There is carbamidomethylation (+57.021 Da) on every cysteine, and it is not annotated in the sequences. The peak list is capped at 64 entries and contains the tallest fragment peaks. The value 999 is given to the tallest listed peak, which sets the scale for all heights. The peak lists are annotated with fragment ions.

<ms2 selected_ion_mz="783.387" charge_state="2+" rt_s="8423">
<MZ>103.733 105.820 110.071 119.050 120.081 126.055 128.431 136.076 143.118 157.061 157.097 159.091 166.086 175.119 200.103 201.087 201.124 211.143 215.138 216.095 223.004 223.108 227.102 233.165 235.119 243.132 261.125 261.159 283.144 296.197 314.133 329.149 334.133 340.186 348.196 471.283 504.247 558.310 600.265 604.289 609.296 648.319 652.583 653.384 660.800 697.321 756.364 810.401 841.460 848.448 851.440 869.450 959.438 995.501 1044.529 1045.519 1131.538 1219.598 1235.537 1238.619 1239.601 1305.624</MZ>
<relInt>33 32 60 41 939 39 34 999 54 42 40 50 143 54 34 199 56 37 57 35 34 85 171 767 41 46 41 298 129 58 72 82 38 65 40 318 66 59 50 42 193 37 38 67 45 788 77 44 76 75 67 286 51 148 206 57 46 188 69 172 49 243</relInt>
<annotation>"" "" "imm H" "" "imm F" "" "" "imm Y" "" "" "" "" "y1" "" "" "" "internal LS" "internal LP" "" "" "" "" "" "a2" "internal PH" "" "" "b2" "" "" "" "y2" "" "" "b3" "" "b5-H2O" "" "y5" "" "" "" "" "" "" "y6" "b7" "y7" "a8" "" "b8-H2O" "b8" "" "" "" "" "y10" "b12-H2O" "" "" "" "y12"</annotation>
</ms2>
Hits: {"FLSSSPHLPPSSYF": "high"}
Elemental formula: C75H104N16O21; Monoisotopic mass: 1564.7562 Da; Intensity explained: 63%; Bond coverage: 8 of 13; Protein: Tripeptidyl-peptidase 1 (TPP1, O14773); Position in protein: 429-442; Protein's organism: Homo sapiens; Precursor neutral mass: 1564.759 Da; Order taken from the database: F1-L2, S5-H7, P10-S12

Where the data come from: Organism: Homo sapiens. The sample: method: Q Exactive, LC-MS/MS. Fragmentation: HCD.